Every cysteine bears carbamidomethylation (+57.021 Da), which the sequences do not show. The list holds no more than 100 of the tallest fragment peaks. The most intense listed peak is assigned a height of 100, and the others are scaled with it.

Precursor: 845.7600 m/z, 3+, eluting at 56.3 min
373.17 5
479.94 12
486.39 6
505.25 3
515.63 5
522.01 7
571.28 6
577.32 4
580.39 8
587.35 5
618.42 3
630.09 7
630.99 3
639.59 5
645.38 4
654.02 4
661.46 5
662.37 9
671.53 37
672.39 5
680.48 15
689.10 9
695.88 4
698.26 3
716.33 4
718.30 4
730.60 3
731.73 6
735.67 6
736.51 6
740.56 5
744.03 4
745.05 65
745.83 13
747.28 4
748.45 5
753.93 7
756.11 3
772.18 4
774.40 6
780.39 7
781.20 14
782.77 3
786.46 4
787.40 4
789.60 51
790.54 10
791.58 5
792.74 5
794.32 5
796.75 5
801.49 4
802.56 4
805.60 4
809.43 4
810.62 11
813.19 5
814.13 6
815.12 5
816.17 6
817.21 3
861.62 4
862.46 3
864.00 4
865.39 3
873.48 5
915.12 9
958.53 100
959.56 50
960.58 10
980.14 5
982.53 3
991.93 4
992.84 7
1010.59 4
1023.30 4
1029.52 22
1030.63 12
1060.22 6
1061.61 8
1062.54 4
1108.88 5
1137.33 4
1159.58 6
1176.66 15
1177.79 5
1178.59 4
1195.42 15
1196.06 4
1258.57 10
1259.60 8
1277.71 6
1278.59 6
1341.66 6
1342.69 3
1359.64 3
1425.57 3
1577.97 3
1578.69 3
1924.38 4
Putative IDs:
  VET[Formyl]GTM[Oxidation]KPGDVVTFAPANVTTEVK (0.30)
  VETGT[Formyl]M[Oxidation]KPGDVVTFAPANVTTEVK (0.30)
  [Formyl]-VETGTM[Oxidation]KPGDVVTFAPANVTTEVK (0.25)
Positional isomers that this scan does not fully resolve.
Precursor neutral mass: 2534.258 Da
Annotation, taking the likeliest candidate:
577.32	y5
958.53	y9
479.94	y9^2+
1029.52	y10
1176.66	y11
1277.71	y12
639.59	y12^2+
689.10	y13^2+
1010.59	y19^2+
580.39	b11^2+
1258.57	b12
1359.64	b13
680.48	b13^2+
753.93	b14^2+
789.60	b15^2+
980.14	b19^2+
1195.42	b23^2+
1341.66	b13-H2O
671.53	b13-H2O^2+
745.05	b14-H2O^2+
781.20	b15-NH3^2+
959.56	y9 isotope
1177.79	y11 isotope
1259.60	b12 isotope
1278.59	y12 isotope
1342.69	b13-H2O isotope

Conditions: The sample was taken from Trypanosoma cruzi Dm28c. Sample details: strain: Dm28c; treatment: pull-down bait TcSub2. The proteins had been digested by trypsin. Instrument of acquisition: LTQ Orbitrap XL ETD. Low-resolution MS/MS; allow 0.5 m/z on fragment masses.